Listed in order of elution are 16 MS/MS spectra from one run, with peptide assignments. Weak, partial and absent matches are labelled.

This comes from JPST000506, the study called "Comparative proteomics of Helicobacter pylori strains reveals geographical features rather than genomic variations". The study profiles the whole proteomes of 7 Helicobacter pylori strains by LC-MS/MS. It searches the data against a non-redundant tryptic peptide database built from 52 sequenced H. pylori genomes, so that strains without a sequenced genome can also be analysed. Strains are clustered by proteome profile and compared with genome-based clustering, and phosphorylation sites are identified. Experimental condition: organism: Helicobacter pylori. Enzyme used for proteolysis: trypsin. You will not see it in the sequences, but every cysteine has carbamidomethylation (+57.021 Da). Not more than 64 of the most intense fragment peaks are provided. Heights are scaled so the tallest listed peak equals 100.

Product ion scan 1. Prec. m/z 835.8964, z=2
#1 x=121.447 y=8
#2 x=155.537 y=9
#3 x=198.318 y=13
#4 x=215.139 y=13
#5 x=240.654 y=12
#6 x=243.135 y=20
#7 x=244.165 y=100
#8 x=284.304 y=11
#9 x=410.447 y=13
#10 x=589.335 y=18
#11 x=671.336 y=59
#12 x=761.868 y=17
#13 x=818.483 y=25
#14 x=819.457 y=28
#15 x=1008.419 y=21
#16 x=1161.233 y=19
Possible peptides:
* ELIGDNDKDPTNDPK - about even, 60%
Annotated peaks:
215.139 → a2
243.135 → b2
244.165 → y2
671.336 → y6

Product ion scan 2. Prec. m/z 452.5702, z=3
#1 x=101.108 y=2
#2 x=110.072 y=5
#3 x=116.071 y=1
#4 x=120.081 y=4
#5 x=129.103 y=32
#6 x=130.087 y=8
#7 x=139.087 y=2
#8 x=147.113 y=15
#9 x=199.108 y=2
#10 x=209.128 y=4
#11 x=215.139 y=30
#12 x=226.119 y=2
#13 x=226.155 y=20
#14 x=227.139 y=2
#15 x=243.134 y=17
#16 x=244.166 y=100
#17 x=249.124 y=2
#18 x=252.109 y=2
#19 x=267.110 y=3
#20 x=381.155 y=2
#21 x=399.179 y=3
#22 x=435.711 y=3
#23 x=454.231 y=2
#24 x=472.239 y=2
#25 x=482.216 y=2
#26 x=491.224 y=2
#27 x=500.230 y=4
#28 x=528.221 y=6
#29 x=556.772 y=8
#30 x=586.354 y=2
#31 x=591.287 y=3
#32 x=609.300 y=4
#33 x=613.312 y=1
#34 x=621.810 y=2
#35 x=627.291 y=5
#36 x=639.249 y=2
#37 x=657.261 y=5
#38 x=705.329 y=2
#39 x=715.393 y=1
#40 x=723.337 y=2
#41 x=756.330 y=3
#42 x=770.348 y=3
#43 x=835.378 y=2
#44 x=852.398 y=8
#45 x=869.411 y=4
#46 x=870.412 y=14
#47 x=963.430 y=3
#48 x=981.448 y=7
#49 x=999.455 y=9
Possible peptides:
* IEFNHEVKDPK - almost certain, 99%
Annotated peaks:
101.108 → immonium K
110.072 → immonium H
120.081 → immonium F
129.103 → y1-18
130.087 → y1-17
147.113 → y1
215.139 → a2
226.155 → y2-18
227.139 → y2-17
243.134 → b2
244.166 → y2
252.109 → internal NH
267.110 → internal HE
381.155 → internal NHE
399.179 → internal FNH
472.239 → internal EVKD
528.221 → internal EFNH
556.772 → b9(2+)
586.354 → y5
621.810 → y10(2+)
715.393 → y6
770.348 → b6
869.411 → b7

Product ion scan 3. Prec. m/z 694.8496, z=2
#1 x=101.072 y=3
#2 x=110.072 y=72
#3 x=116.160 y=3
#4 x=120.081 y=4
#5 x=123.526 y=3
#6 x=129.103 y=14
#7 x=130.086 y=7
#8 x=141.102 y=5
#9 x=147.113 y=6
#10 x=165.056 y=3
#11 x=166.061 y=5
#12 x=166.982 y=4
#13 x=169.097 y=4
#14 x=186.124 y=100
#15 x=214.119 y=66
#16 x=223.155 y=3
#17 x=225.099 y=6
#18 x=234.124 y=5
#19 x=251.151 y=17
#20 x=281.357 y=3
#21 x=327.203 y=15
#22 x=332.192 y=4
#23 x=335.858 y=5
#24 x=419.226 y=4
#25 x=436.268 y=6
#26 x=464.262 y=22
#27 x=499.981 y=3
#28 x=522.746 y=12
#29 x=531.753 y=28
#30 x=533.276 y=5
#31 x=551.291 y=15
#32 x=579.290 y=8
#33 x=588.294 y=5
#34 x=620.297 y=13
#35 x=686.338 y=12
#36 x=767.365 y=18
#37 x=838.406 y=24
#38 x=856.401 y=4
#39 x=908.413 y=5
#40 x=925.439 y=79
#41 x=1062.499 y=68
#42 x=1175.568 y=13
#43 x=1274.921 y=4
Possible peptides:
* NVIHSAFSNSGQK - almost certain, 99%
Annotated peaks:
101.072 → immonium Q
110.072 → immonium H
120.081 → immonium F
129.103 → y1-18
130.086 → y1-17
147.113 → y1
186.124 → a2
214.119 → b2
223.155 → internal IH-28
225.099 → internal HS
251.151 → internal IH
327.203 → b3
332.192 → y3
419.226 → y4
436.268 → a4
464.262 → b4
522.746 → y10-18(2+)
531.753 → y10(2+)
551.291 → b5
579.290 → y11-18(2+)
588.294 → y11(2+)
620.297 → y6
686.338 → parent-17(2+)
767.365 → y7
838.406 → y8
908.413 → y9-17
925.439 → y9
1062.499 → y10

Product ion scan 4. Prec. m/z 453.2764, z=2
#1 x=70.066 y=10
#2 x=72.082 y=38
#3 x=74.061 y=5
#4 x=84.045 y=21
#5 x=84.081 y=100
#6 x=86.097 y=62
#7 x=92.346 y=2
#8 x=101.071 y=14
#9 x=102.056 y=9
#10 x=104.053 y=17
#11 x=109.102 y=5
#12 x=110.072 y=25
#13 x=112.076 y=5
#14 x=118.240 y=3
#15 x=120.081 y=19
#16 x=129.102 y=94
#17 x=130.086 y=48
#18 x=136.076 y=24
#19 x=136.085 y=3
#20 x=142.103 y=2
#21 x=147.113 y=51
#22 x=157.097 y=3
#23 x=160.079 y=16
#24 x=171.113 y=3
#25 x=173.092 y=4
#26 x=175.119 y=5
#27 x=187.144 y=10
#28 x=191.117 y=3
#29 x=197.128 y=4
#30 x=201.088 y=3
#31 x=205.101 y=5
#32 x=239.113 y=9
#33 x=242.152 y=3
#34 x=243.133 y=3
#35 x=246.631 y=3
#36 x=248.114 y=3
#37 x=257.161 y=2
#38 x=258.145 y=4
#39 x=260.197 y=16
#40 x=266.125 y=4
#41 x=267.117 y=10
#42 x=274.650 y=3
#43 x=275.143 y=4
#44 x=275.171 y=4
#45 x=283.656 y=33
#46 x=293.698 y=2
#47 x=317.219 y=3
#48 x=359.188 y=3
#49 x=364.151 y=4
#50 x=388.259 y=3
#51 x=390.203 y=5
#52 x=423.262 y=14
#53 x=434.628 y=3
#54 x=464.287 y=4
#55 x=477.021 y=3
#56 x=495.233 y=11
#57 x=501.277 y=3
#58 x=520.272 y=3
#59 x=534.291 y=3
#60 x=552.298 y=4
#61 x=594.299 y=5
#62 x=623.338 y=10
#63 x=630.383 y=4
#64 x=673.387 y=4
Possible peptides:
* KFLEIQK - highly likely, 90%
Annotated peaks:
84.045 → immonium E-18
84.081 → immonium K-17
86.097 → immonium L/I
101.071 → immonium Q
102.056 → immonium E
120.081 → immonium F
129.102 → y1-18
130.086 → y1-17
147.113 → y1
257.161 → y2-18
258.145 → y2-17
275.171 → y2
388.259 → y3
390.203 → internal FLE
501.277 → b4-17
630.383 → y5

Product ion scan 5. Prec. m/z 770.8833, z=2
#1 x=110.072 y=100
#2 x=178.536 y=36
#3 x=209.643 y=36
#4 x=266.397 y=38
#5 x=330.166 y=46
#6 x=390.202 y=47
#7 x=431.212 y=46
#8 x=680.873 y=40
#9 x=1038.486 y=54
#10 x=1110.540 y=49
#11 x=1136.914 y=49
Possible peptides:
* SEITHNELNLNEK - highly likely, 90%
Annotated peaks:
110.072 → immonium H
330.166 → b3
390.202 → y3
431.212 → b4
1038.486 → b9
1110.540 → y9

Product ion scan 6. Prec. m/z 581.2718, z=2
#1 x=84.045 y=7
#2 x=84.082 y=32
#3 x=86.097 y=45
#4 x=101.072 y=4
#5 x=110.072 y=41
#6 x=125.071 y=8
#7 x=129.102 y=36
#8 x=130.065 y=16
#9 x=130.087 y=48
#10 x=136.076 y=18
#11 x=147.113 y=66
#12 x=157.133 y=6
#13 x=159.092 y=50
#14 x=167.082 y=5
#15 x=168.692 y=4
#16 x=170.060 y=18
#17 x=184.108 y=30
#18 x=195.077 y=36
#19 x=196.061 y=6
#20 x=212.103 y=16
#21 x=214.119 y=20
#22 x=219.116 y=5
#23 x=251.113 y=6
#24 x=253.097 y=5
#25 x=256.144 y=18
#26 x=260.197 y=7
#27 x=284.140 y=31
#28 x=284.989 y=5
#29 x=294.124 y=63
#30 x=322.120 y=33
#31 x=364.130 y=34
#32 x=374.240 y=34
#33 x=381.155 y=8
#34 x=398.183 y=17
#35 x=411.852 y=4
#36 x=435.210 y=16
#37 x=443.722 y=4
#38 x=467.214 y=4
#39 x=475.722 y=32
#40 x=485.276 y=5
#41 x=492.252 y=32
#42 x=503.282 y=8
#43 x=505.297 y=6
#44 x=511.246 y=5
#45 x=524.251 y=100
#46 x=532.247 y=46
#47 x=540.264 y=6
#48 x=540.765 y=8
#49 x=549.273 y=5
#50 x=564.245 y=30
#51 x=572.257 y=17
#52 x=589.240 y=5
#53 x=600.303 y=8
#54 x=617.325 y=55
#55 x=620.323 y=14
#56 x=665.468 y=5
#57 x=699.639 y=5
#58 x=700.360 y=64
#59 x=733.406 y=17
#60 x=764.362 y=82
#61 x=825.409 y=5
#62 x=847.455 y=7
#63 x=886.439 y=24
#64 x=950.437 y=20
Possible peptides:
* NPWM[+15.9949]NEGGIK - almost certain, 99%
Annotated peaks:
84.045 → immonium E-18
84.082 → immonium K-17
86.097 → immonium L/I
129.102 → y1-18
130.087 → y1-17
147.113 → y1
159.092 → immonium W
184.108 → a2
195.077 → b2-17
212.103 → b2
256.144 → internal PW-28
260.197 → y2
284.140 → internal PW
374.240 → y4
381.155 → b3-17
398.183 → b3
443.722 → y8-64(2+)
467.214 → y8-17(2+)
475.722 → y8(2+)
485.276 → y5-18
492.252 → y9-64(2+)
503.282 → y5
524.251 → y9(2+)
549.273 → parent-64(2+)
600.303 → y6-17
617.325 → y6
700.360 → y7-64
764.362 → y7
886.439 → y8-64
950.437 → y8

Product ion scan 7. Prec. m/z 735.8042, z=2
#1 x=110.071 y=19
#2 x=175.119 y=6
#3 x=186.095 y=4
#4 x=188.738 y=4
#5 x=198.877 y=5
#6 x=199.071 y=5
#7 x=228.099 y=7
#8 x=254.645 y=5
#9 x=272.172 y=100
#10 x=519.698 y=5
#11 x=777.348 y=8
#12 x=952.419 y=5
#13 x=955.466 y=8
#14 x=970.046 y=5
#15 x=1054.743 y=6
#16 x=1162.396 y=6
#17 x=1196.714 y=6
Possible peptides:
* QSEMAM[+15.9949]EFNDPR - about even, 55%
* QSEM[+15.9949]AMEFNDPR - less likely, 35%
Annotated peaks for the leading candidate:
175.119 → y1
199.071 → b2-17
272.172 → y2
777.348 → y6

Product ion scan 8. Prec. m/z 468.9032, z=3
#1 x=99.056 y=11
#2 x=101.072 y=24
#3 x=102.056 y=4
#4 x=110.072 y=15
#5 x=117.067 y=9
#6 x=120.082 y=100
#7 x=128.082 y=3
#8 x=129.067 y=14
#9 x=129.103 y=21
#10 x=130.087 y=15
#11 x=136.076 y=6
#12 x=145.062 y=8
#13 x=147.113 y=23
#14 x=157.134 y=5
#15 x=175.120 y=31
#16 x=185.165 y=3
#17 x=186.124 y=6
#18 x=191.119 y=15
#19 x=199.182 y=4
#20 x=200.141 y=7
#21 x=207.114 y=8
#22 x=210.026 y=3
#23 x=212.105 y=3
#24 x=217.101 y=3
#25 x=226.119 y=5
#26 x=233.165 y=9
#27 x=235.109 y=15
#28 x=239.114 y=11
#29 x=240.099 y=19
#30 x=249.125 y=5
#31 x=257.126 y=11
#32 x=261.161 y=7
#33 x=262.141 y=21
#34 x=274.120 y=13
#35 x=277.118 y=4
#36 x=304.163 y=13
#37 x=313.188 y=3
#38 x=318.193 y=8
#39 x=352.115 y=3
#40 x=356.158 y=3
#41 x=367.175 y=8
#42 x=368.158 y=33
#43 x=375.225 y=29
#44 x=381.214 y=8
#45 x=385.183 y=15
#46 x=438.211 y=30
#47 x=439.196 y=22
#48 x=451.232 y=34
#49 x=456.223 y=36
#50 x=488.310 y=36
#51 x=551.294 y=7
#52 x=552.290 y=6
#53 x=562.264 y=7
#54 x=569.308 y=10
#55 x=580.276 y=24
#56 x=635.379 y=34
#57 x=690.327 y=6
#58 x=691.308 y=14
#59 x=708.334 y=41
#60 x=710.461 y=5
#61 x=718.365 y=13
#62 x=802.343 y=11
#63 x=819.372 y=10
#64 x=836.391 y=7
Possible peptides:
* QQQALQQEFER - highly likely, 90%
Annotated peaks:
101.072 → a1
102.056 → immonium E
120.082 → immonium F
175.120 → y1
226.119 → y3(2+)
239.114 → b2-18
240.099 → b2-17
249.125 → internal EF-28
257.126 → b2
277.118 → internal EF
304.163 → y2
313.188 → internal QAL
367.175 → b3-18
368.158 → b3-17
385.183 → b3
438.211 → b4-18
439.196 → b4-17
451.232 → y3
456.223 → b4
551.294 → b5-18
562.264 → y4-18
569.308 → b5
580.276 → y4
690.327 → y5-18
691.308 → y5-17
708.334 → y5
819.372 → y6-17
836.391 → y6

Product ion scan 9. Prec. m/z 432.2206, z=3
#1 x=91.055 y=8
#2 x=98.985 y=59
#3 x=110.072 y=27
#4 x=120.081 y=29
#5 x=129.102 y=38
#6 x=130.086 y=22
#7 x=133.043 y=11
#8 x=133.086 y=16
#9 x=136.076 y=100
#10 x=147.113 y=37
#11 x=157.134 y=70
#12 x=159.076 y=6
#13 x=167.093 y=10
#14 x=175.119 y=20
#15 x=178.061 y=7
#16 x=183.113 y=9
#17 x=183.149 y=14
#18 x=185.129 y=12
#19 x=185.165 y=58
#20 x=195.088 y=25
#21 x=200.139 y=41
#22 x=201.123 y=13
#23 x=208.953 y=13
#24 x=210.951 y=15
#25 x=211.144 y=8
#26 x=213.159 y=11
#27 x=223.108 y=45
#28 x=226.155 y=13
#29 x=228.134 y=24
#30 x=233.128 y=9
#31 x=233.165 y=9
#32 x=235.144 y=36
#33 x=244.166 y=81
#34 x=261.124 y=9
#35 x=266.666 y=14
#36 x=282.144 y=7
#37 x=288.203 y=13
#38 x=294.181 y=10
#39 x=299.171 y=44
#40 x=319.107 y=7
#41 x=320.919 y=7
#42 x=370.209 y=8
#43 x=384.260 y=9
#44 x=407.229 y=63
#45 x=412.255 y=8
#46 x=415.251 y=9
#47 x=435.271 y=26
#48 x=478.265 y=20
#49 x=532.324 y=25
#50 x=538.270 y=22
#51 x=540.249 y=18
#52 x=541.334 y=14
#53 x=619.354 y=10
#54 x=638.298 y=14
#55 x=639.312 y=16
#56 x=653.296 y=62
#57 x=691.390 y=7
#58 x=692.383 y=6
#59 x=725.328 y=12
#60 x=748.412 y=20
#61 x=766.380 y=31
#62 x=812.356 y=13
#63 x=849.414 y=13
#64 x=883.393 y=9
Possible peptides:
* AINLASSCAYPK - almost certain, 99%
Annotated peaks:
129.102 → y1-18
130.086 → y1-17
133.043 → immonium C(cam)
136.076 → immonium Y
147.113 → y1
157.134 → a2
185.129 → b2
226.155 → y2-18
244.166 → y2
282.144 → b3-17
299.171 → b3
319.107 → internal SCA
384.260 → a4
407.229 → y3
412.255 → b4
478.265 → y4
638.298 → y5
725.328 → y6
812.356 → y7
883.393 → y8

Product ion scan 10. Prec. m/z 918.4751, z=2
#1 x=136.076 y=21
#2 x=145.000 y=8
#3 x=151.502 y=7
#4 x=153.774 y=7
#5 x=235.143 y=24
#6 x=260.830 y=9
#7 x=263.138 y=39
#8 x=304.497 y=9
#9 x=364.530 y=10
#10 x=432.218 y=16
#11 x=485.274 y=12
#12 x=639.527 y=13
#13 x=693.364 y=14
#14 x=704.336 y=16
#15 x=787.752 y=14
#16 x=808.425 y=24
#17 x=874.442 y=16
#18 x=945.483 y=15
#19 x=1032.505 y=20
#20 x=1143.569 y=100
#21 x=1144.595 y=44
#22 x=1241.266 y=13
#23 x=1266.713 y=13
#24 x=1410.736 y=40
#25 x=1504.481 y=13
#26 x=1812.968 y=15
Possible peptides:
* VYYPGLPTHPNHELAK - highly likely, 90%
Annotated peaks:
136.076 → immonium Y
235.143 → a2
263.138 → b2
693.364 → b6
808.425 → y7
945.483 → y8
1143.569 → y10
1410.736 → y13

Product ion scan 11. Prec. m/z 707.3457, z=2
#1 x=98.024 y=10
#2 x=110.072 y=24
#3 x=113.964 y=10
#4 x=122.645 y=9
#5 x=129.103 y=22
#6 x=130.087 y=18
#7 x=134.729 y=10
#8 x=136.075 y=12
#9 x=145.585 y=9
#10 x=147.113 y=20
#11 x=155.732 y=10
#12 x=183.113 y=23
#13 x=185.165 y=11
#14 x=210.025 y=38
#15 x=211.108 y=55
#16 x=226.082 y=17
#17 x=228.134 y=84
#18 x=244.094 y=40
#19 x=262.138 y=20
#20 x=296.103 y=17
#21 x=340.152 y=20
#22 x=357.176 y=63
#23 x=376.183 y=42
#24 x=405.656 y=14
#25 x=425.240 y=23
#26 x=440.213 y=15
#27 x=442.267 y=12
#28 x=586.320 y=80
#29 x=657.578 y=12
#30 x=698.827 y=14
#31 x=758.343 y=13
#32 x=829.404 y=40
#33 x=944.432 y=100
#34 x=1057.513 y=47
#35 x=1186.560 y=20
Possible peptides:
* LNELDENPINDK - almost certain, 99%
Annotated peaks:
129.103 → y1-18
130.087 → y1-17
147.113 → y1
211.108 → b2-17
226.082 → internal NE-18
228.134 → b2
244.094 → internal NE
262.138 → y2
340.152 → b3-17
357.176 → b3
376.183 → y3
440.213 → internal PIND
586.320 → y5
698.827 → parent-17(2+)
829.404 → y7
944.432 → y8
1057.513 → y9
1186.560 → y10

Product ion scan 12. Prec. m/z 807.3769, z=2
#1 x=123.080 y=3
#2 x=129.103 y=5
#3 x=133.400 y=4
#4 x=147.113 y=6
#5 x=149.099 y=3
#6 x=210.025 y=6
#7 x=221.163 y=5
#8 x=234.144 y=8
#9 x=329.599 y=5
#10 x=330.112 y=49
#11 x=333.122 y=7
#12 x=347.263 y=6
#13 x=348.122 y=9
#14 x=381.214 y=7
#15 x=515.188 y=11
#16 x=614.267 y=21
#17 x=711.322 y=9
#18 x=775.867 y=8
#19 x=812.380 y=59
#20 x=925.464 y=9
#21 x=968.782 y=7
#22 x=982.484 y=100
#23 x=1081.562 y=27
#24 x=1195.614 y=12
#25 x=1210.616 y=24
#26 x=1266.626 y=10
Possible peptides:
* EAM[+15.9949]ANVGITSNEFSK - almost certain, 99%
Annotated peaks:
129.103 → y1-18
147.113 → y1
234.144 → y2
330.112 → b3-18
333.122 → internal M[+15.9949]AN
348.122 → b3
381.214 → y3
515.188 → b5-18
614.267 → b6-18
711.322 → y6
812.380 → y7
925.464 → y8
982.484 → y9
1081.562 → y10
1195.614 → y11
1266.626 → y12

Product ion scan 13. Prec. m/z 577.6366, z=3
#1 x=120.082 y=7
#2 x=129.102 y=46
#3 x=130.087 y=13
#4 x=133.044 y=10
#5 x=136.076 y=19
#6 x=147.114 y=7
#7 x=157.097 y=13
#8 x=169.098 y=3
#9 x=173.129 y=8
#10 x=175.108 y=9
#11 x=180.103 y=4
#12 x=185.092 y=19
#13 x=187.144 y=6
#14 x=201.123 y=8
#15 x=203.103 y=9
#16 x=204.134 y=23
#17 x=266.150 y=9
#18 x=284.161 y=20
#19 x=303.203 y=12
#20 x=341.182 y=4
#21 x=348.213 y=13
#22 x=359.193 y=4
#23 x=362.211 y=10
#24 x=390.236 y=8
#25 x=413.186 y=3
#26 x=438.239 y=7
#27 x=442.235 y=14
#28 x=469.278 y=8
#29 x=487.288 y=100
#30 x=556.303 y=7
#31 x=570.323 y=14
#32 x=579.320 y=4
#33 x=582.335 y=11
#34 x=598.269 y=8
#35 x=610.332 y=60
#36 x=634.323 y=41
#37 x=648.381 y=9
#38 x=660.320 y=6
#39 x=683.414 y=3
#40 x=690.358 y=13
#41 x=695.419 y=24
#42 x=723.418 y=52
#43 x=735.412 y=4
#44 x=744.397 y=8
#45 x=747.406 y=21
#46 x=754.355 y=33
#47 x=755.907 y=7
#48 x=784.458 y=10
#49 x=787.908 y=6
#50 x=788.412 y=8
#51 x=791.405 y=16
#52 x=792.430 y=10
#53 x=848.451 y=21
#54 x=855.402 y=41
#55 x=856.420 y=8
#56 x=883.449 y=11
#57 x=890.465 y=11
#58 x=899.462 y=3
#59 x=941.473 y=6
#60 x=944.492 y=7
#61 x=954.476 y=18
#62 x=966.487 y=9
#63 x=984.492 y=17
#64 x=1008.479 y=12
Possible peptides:
* GVERPAICTLM[+15.9949]PSVGK - almost certain, 99%
Annotated peaks:
129.102 → a2
130.087 → y1-17
133.044 → immonium C(cam)
147.114 → y1
157.097 → b2
169.098 → internal PA
185.092 → internal PS
204.134 → y2
266.150 → internal PSV-18
284.161 → internal PSV
303.203 → y3
341.182 → internal PSVG
362.211 → b7(2+)
390.236 → y4
442.235 → b4
469.278 → y5-18
487.288 → y5
556.303 → parent-64(3+)
570.323 → y6-64
582.335 → a6
610.332 → b6
634.323 → y6
683.414 → y7-64
695.419 → a7
723.418 → b7
747.406 → y7
755.907 → y14-64(2+)
784.458 → y8-64
787.908 → y14(2+)
788.412 → y14(2+)+i
848.451 → y8
883.449 → b8
944.492 → y9-64
966.487 → b9-18
984.492 → b9
1008.479 → y9

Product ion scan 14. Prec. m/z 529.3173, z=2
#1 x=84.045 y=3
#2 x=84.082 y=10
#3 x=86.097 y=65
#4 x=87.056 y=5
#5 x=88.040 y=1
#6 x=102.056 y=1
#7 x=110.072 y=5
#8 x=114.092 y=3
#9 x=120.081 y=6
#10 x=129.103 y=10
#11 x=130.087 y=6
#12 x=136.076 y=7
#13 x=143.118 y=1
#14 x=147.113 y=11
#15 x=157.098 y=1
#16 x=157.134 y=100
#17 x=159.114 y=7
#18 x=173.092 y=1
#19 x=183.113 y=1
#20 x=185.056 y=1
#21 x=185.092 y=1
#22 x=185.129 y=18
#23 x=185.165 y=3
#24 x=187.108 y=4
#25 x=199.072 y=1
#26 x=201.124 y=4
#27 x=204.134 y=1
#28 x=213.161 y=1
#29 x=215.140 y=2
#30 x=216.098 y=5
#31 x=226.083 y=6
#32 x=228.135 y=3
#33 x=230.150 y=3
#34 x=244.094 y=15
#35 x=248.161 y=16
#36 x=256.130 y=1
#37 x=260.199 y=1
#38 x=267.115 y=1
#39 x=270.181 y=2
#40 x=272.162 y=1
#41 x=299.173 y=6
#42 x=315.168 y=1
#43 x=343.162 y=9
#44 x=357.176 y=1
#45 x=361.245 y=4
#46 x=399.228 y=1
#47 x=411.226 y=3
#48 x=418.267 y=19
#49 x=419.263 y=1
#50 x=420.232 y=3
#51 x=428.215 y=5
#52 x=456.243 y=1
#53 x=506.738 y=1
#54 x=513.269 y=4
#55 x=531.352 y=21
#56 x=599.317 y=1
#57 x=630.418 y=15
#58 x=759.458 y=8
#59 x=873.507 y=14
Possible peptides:
* AINEVIGITK - almost certain, 99%
Annotated peaks:
84.045 → immonium E-18
84.082 → immonium K-17
86.097 → immonium L/I
87.056 → immonium N
102.056 → immonium E
129.103 → y1-18
130.087 → y1-17
147.113 → y1
157.134 → a2
185.129 → b2
185.165 → internal VI-28
213.161 → internal VI
215.140 → internal IT
216.098 → internal NE-28
226.083 → internal NE-18
228.135 → internal IN
230.150 → y2-18
244.094 → internal NE
248.161 → y2
270.181 → internal VIG
272.162 → internal GIT
299.173 → b3
343.162 → internal NEV
357.176 → internal INE
361.245 → y3
418.267 → y4
428.215 → b4
456.243 → internal INEV
531.352 → y5
630.418 → y6
759.458 → y7
873.507 → y8

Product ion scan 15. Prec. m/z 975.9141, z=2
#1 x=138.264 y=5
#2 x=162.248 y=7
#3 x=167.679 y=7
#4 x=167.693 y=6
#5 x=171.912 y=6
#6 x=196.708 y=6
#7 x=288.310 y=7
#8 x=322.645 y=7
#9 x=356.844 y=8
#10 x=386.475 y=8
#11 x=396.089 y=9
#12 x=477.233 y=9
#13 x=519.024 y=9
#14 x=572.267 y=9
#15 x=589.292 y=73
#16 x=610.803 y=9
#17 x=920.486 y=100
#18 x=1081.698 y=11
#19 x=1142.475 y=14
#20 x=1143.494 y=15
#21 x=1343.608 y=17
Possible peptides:
* LGENMTYNEYM[+15.9949]PTTDR - about even, 60%
Annotated peaks:
572.267 → y5-17
589.292 → y5
1142.475 → y9

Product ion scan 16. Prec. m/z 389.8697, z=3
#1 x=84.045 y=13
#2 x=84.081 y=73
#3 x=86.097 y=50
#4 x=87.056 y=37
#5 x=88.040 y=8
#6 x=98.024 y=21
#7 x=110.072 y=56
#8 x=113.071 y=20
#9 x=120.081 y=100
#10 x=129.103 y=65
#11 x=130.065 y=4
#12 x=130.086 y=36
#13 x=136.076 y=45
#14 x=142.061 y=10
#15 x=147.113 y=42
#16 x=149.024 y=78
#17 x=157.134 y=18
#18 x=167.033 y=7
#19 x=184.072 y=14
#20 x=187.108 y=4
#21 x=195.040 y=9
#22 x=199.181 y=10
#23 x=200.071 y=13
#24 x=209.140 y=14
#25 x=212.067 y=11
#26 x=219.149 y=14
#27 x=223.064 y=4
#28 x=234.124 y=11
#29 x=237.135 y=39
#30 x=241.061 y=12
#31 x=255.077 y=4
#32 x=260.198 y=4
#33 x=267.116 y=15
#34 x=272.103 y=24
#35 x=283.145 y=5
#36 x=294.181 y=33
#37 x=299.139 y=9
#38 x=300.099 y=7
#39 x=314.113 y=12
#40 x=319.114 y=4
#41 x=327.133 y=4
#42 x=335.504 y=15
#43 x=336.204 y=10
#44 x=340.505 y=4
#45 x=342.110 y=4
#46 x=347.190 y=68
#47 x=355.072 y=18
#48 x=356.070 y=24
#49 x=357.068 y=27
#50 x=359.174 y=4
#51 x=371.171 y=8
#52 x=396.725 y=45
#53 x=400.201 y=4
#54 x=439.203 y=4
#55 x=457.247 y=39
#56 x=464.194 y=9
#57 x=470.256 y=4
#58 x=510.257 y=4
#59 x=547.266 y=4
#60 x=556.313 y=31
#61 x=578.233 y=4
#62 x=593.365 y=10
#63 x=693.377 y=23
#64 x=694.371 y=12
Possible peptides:
* NNFVHVYFK - almost certain, 99%
Annotated peaks:
84.081 → immonium K-17
87.056 → a1
110.072 → immonium H
120.081 → immonium F
129.103 → y1-18
130.086 → y1-17
136.076 → immonium Y
147.113 → y1
209.140 → internal VH-28
212.067 → b2-17
237.135 → internal VH
294.181 → y2
336.204 → internal VHV
347.190 → y5(2+)
396.725 → y6(2+)
400.201 → internal HVY
457.247 → y3
470.256 → y7(2+)
547.266 → internal HVYF
556.313 → y4
693.377 → y5